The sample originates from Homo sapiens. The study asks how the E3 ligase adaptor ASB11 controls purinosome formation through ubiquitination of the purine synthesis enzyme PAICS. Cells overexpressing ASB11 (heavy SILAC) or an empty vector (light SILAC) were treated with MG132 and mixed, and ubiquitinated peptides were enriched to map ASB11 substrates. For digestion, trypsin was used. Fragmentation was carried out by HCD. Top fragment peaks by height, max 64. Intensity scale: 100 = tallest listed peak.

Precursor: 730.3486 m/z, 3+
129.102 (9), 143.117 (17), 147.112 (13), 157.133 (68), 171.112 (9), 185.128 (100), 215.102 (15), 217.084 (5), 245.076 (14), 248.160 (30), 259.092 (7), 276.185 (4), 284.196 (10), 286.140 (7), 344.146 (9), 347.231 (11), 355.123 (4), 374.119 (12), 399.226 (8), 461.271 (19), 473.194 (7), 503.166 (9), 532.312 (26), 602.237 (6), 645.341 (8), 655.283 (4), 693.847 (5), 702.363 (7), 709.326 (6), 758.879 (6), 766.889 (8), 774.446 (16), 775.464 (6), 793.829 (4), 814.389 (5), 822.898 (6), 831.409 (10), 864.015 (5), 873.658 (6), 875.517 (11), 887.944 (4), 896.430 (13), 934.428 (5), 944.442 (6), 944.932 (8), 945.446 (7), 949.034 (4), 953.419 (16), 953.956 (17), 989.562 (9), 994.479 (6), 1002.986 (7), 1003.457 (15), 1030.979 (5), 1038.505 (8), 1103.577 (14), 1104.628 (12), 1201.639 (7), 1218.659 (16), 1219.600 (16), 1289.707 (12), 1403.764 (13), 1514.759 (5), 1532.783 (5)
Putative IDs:
  LAVDEEENADNNTK[GG]ANVTK [near certain, 99%]
Formula: C88H145N27O38; Calculated mass: 2188.0244 Da; Bond coverage: 18 of 18; From protein: Transferrin receptor protein 1 (TFRC, P02786); Residues whose order the peaks leave open: none
Fragment annotation:
- y1-H2O, 129.10
- AV-CO internal, 143.12
- y1, 147.11
- a2, 157.13
- AV internal, 171.11
- b2, 185.13
- VD internal, 215.10
- DE-CO internal, 217.08
- DE internal, 245.08
- y2, 248.16
- EE internal, 259.09
- b3, 284.20
- AVD internal, 286.14
- VDE internal, 344.15
- y3, 347.23
- DEE internal, 374.12
- b4, 399.23
- y4, 461.27
- VDEE internal, 473.19
- DEEE internal, 503.17
- y5, 532.31
- y11++, 645.34
- y12-NH3++, 693.85
- y12++, 702.36
- y13++, 766.89
- y6, 774.45
- y14-NH3++, 822.90
- y14++, 831.41
- y7, 875.52
- y16-H2O++, 944.44
- y16-NH3++, 944.93
- y16-NH3++ isotope, 945.45
- y16++, 953.42
- y8, 989.56
- y17-NH3++, 994.48
- y17++, 1002.99
- y18++, 1038.51
- y9, 1103.58
- y10, 1218.66
- y13-H2O, 1514.76
- y13, 1532.78